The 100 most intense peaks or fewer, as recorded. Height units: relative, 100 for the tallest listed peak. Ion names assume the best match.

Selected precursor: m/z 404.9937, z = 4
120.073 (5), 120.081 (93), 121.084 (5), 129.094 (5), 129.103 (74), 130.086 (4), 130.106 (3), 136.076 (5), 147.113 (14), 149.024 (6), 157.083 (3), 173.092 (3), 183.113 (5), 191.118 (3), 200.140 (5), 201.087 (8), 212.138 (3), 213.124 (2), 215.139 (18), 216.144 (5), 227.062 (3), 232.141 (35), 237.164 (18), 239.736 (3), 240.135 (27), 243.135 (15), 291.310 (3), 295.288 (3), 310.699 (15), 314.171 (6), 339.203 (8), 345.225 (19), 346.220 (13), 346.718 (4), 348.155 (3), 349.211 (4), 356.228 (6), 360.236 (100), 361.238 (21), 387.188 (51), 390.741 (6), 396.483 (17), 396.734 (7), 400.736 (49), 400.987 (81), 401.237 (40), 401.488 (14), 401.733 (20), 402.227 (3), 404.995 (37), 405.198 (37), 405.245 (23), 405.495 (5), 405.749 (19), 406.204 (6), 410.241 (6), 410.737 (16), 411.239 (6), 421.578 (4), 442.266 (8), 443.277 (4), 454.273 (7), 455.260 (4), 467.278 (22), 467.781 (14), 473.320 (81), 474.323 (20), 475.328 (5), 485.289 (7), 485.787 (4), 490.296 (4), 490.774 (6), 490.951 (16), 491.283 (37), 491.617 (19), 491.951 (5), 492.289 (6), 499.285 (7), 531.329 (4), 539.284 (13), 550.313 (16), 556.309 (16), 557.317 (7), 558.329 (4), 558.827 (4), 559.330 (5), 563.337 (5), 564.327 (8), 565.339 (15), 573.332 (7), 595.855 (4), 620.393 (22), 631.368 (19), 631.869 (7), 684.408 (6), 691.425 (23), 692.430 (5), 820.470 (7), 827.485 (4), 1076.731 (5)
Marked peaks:
m/z 120.081: imm. F
m/z 121.084: imm. F 13C
m/z 129.103: y1-H2O
m/z 130.086: y1-NH3
m/z 130.106: y1-H2O 13C
m/z 147.113: y1
m/z 173.092: internal-AE-CO
m/z 201.087: internal-AE
m/z 215.139: internal-LE-CO
m/z 216.144: internal-LE-CO 13C
m/z 237.164: y4 2+
m/z 240.135: b2-NH3
m/z 243.135: internal-LE
m/z 310.699: y5 2+
m/z 314.171: internal-LEA
m/z 339.203: b3-NH3
m/z 346.220: y6 2+
m/z 346.718: y6 2+ 13C
m/z 348.155: internal-EAF
m/z 356.228: b3
m/z 360.236: y3
m/z 361.238: y3 13C
m/z 390.741: b7-NH3 2+
m/z 400.736: p-NH3 4+
m/z 400.987: p-NH3 4+ 13C
m/z 401.237: p-NH3 4+ 13C2
m/z 401.488: p-NH3 4+ 13C3
m/z 401.733: y7-H2O 2+
m/z 402.227: y7-NH3 2+
m/z 404.995: p 4+
m/z 405.245: p 4+ 13C
m/z 405.495: p 4+ 13C2
m/z 410.241: b4-NH3
m/z 410.737: y7 2+
m/z 411.239: y7 2+ 13C
m/z 442.266: internal-AEKL
m/z 454.273: y12 3+
m/z 455.260: b8-NH3 2+
m/z 467.278: y8 2+
m/z 467.781: y8 2+ 13C
m/z 473.320: y4
m/z 474.323: y4 13C
m/z 475.328: y4 13C2
m/z 490.774: b9-NH3 2+
m/z 490.951: b13 3+
m/z 499.285: b9 2+
m/z 531.329: y9 2+
m/z 539.284: b5-NH3
m/z 556.309: b5
m/z 557.317: b5 13C
m/z 595.855: y10 2+
m/z 620.393: y5
m/z 631.368: y11 2+
m/z 631.869: y11 2+ 13C
m/z 684.408: b6
m/z 691.425: y6
m/z 692.430: y6 13C
m/z 820.470: y7
Peptide call: KQVAEKLEAFLGRK (0.99)
Mods: none; Precursor error: +2.9 ppm; Intensity explained: 73%; Bond coverage: 11 of 13; Protein: Sentrin-specific protease 8 (SENP8, Q96LD8); Measured neutral mass: 1615.946 Da; Order taken from the database: K1-Q2, G12-R13

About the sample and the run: Sample species: Homo sapiens. The experiment used HCD for fragmentation.